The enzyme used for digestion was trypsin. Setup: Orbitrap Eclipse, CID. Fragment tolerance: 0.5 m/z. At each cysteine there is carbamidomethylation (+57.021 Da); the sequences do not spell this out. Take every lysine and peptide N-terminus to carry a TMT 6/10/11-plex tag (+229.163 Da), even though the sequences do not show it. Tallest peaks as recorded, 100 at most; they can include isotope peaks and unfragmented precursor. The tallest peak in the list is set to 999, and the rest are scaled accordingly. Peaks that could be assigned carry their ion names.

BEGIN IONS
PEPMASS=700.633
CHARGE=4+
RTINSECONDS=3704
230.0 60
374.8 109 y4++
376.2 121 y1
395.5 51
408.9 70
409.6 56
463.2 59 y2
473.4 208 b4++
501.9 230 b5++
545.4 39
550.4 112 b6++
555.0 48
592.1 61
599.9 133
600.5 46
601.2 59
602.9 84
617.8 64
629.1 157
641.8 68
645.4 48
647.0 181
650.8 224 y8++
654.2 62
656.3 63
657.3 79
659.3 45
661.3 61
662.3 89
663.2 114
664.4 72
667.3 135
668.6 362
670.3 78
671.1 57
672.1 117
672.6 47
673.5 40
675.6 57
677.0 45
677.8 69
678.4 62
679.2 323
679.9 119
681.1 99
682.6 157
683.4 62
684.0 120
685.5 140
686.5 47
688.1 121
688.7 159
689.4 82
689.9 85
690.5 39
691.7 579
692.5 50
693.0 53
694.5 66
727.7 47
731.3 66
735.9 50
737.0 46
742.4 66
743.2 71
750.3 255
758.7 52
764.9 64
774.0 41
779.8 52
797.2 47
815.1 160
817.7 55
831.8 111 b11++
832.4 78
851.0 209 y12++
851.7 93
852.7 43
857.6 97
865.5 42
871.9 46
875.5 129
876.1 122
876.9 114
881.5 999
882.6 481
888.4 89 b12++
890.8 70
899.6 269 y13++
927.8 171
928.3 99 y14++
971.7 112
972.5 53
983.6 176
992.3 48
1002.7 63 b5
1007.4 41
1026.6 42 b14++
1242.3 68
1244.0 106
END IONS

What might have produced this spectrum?
KTEQGPPSSEYIFERESK (99%)

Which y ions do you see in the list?
y1, y2, y4, y8, y12, y13 and y14.

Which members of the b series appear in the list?
b4, b5, b6, b11, b12 and b14.

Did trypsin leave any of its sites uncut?
2 left uncut: after K1 and R15.

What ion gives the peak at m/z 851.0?
Peak m/z 851.0 -> y12++: the last 12 residues (PSSEYIFERESK), charge 2+.